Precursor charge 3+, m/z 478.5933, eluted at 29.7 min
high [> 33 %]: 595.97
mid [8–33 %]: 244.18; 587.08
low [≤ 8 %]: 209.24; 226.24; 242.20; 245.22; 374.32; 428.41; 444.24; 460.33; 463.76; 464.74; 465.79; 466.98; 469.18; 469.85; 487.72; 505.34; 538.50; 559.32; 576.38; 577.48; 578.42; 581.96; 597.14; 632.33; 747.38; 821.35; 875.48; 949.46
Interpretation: LQKYVDQVTDPK (99%)
Modifications: none; Elemental formula: C64H104N16O21; Error: +1.3 ppm; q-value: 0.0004
Matched peaks:
226.24 y2-18
242.20 b2
244.18 y2
460.33 y4
487.72 b8(2+)
559.32 y5
587.08 b10-18(2+)
595.97 b10(2+)
632.33 b5
747.38 b6
875.48 b7

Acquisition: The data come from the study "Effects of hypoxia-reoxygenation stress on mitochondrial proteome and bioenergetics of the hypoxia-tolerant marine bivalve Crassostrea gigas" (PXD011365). Origin (species): Magallana gigas. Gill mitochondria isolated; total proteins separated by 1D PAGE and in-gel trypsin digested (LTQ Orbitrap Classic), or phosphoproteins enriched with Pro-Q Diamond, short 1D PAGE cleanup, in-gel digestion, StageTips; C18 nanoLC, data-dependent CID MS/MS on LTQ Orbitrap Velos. The sample: material: gill mitochondria. Protease used: trypsin. The peptide ions were fragmented by CID. MS2 resolution: low (0.5 m/z tolerance).